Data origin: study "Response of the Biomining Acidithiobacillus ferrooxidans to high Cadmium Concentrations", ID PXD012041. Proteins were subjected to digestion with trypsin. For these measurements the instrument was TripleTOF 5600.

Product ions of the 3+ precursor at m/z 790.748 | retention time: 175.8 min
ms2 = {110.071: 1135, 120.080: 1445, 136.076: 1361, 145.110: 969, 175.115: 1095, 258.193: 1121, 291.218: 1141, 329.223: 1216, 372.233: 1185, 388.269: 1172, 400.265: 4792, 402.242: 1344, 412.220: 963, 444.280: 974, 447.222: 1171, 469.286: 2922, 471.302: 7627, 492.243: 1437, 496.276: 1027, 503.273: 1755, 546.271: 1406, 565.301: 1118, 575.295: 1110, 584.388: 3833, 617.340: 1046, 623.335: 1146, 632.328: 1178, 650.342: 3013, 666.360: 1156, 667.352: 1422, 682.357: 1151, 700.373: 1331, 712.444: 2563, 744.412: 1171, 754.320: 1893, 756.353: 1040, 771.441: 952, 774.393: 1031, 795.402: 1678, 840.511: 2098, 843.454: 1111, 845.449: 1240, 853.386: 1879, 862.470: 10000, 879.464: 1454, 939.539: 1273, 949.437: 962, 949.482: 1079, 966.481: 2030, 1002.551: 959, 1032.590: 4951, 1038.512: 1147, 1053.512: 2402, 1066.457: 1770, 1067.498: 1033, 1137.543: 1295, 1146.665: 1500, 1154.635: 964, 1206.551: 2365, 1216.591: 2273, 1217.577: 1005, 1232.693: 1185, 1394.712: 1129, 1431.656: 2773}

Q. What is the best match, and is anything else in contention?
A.
1. [iTRAQ4plex]-LAAALQQVSGAYSLVC[Methylthio]LTESR 0.99

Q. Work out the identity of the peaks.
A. 136.08 Imm-Y, 145.11 whole tag, 258.19 b1, 400.27 b3, 471.30 b4, 492.24 y4, 584.39 b5, 712.44 b6, 754.32 y6, 840.51 b7, 853.39 y7, 949.44 y8-NH3, 966.48 y8, 1053.51 y9, 1431.66 y13

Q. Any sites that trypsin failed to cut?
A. No site was missed.